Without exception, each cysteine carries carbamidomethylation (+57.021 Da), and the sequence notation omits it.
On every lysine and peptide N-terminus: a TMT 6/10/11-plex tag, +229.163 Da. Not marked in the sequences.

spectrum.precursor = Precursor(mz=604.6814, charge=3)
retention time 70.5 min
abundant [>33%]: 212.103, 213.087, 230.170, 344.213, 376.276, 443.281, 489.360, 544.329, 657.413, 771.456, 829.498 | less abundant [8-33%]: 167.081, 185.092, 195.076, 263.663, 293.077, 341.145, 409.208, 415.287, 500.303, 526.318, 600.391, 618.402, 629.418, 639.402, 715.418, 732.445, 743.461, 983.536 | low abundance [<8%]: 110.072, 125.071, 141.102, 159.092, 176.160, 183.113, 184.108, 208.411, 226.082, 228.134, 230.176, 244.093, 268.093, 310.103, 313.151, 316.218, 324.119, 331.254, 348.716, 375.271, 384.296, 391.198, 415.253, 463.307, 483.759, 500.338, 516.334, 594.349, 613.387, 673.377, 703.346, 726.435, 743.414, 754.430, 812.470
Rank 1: NVTLNPDPNEIK
How sure: 99%
Also possible: none found
Modifications: only the fixed ones
Molecular formula: C74[13C]8H136N18[15N]2O25
Error: +1.6 ppm
Share of listed intensity explained: 82%
Bonds covered: 10 of 11
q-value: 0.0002
Protein match: Isopentenyl-diphosphate Delta-isomerase 1 (IDI1, Q13907)
Residues: 158-169
Annotation: 376.276 -> y(1), 489.360 -> y(2), 618.402 -> y(3), 732.445 -> y(4), 829.498 -> y(5), 415.253 -> y(5)²⁺, 344.213 -> b(1), 443.281 -> b(2), 544.329 -> b(3), 657.413 -> b(4), 771.456 -> b(5), 983.536 -> b(7), 600.391 -> y(3)-H2O, 715.418 -> y(4)-NH3, 812.470 -> y(5)-NH3, 526.318 -> b(3)-H2O, 639.402 -> b(4)-H2O, 754.430 -> b(5)-NH3, 316.218 -> a(1), 415.287 -> a(2), 516.334 -> a(3), 629.418 -> a(4), 743.461 -> a(5), 184.108 -> int. NP-CO, 185.092 -> int. PD-CO, 212.103 -> int. NP, 213.087 -> int. PD, 226.082 -> int. NE-H2O, 228.134 -> int. LN, 244.093 -> int. NE, 341.145 -> int. PNE, 230.170 -> cleaved tag

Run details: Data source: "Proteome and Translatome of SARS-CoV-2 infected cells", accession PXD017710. Species of origin: Homo sapiens. The sample: run type: fraction series; material: cells; fraction: 3. Cleaved with trypsin. Which instrument and fragmentation? Q Exactive HF and HCD.